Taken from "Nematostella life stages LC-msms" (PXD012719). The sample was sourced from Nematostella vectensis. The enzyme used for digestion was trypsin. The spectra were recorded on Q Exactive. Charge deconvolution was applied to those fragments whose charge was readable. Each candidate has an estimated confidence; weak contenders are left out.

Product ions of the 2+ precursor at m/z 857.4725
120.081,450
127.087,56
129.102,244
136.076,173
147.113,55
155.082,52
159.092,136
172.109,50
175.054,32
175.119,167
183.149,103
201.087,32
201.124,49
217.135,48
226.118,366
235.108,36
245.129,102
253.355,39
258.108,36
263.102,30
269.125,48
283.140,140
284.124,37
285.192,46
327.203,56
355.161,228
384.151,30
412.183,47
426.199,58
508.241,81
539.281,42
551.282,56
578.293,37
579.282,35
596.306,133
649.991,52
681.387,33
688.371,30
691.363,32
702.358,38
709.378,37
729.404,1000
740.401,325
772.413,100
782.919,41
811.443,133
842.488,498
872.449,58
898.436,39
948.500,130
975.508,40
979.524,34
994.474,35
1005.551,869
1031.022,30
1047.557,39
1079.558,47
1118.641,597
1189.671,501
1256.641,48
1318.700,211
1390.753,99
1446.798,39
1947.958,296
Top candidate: LGPQEALYLPASWLR
Confidence: 0.99
Elemental formula: C81H124N20O21 | Calculated monoisotopic mass: 1712.9250 Da | Backbone bonds with an ion: 8 of 14 | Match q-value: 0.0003 | From protein: Beta-galactosidase (NEMVEDRAFT_v1g169627, A7SEC4) | Measured neutral mass: 1712.930 Da | Order not shown by the fragments: L1-G2, P3-Q4, P10-L14
Interpreted peaks:
m/z 127.087: internal-GP-CO
m/z 136.076: imm. Y
m/z 155.082: internal-GP
m/z 159.092: imm. W
m/z 175.119: y1+
m/z 201.087: internal-EA
m/z 226.118: internal-PQ
m/z 258.108: internal-QE
m/z 283.140: internal-GPQ
m/z 355.161: internal-PQE
m/z 412.183: internal-GPQE
m/z 426.199: internal-PQEA
m/z 508.241: b5-NH3+
m/z 539.281: internal-PQEAL
m/z 578.293: b6-H2O+
m/z 579.282: b6-NH3+
m/z 596.306: b6+
m/z 709.378: b7+
m/z 729.404: y6+
m/z 772.413: y13++
m/z 842.488: y7+
m/z 872.449: b8+
m/z 1005.551: y8+
m/z 1118.641: y9+
m/z 1189.671: y10+
m/z 1318.700: y11+